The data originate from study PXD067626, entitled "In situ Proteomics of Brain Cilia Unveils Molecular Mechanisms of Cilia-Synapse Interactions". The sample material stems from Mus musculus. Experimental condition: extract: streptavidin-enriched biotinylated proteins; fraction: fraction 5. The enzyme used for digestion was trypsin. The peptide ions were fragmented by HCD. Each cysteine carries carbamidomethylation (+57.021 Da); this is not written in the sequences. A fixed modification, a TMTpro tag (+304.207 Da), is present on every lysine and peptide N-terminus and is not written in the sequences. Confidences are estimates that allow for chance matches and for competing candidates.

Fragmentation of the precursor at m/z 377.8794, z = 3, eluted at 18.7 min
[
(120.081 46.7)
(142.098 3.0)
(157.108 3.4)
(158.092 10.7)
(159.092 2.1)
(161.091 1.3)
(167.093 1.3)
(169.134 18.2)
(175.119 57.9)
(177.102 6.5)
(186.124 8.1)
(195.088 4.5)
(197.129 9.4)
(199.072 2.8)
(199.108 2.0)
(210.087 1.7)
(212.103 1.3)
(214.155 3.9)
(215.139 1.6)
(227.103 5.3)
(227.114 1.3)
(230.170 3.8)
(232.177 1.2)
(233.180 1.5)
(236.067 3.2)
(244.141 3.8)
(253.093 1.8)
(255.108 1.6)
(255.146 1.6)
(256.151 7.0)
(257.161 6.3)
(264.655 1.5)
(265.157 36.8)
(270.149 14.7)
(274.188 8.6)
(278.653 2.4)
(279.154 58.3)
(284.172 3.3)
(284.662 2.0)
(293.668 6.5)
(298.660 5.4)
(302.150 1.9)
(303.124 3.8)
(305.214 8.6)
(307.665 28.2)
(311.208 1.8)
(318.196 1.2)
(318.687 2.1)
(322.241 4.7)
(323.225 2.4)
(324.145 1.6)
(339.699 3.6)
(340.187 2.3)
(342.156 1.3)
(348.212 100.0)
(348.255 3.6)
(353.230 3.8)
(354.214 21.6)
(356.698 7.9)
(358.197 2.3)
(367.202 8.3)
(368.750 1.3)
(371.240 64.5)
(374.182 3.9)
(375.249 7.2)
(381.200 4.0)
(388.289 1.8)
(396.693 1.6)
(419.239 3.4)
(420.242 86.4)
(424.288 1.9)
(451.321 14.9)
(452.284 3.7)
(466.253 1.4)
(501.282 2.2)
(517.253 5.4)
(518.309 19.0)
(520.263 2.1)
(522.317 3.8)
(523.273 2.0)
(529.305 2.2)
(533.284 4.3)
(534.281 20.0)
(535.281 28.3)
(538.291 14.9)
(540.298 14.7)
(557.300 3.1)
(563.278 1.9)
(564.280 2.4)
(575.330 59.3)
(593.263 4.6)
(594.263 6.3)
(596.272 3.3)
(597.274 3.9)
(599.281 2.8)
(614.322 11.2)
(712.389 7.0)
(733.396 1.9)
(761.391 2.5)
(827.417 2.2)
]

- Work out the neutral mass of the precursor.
  Take the m/z, subtract 1.00728, multiply what remains by 3, and you get 1130.616 Da.

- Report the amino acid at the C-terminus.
  R = arginine.

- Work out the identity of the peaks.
  - 175.12: y1
- 274.19: y2
- 371.24: y3
- 186.12: y3^2+
- 518.31: y4
- 575.33: y5
- 712.39: y6
- 356.70: y6^2+
- 420.24: b1
- 557.30: b2
- 279.15: b2^2+
- 614.32: b3
- 307.67: b3^2+
- 761.39: b4
- 381.20: b4^2+
- 157.11: y1-H2O
- 158.09: y1-NH3
- 257.16: y2-NH3
- 353.23: y3-H2O
- 354.21: y3-NH3
- 501.28: y4-NH3
- 270.15: b2-H2O^2+
- 298.66: b3-H2O^2+
- 529.31: a2
- 733.40: a4
- 167.09: int. HG-CO
- 169.13: int. PV-CO
- 195.09: int. HG
- 197.13: int. PV
- 302.15: int. GFP
- 342.16: int. HGF
- 120.08: Imm-F
- 305.21: whole tag

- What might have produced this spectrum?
  - DHGFPVR: 99%

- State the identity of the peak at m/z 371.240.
  m/z 371.240 corresponds to y3, i.e. the last 3 residues (PVR), charge 1+.